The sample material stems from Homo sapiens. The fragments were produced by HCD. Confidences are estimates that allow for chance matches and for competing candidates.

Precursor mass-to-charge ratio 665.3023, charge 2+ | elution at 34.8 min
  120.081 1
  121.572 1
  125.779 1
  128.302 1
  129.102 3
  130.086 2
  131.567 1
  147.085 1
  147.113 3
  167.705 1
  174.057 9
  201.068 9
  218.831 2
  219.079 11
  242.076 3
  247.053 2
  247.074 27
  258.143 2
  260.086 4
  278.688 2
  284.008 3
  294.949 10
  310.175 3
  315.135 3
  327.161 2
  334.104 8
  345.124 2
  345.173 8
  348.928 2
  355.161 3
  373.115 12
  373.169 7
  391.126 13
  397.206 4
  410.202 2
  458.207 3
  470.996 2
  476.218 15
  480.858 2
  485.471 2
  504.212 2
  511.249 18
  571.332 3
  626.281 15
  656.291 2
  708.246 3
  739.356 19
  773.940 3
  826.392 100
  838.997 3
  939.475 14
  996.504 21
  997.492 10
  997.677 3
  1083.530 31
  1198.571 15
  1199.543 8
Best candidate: MDSGISLDNSYK 99%
PTMs: none
Precursor error: -1.3 ppm
Intensity explained: 76%
Source protein: Caspase-3 (CASP3, P42574)
Neutral mass: 1328.590 Da
Peak annotations: 129.10 [y1-H2O+], 130.09 [y1-NH3+], 147.11 [y1+], 219.08 [a2+], 242.08 [DSG-H2O internal], 247.07 [b2+], 258.14 [SGI internal], 260.09 [DSG internal], 310.18 [y2+], 334.10 [b3+], 373.12 [b4-H2O+], 373.17 [DSGI internal], 391.13 [b4+], 397.21 [y3+], 476.22 [a5+], 504.21 [b5+], 511.25 [y4+], 626.28 [y5+], 656.29 [parent-H2O++], 739.36 [y6+], 826.39 [y7+], 939.48 [y8+], 996.50 [y9+], 1083.53 [y10+], 1198.57 [y11+]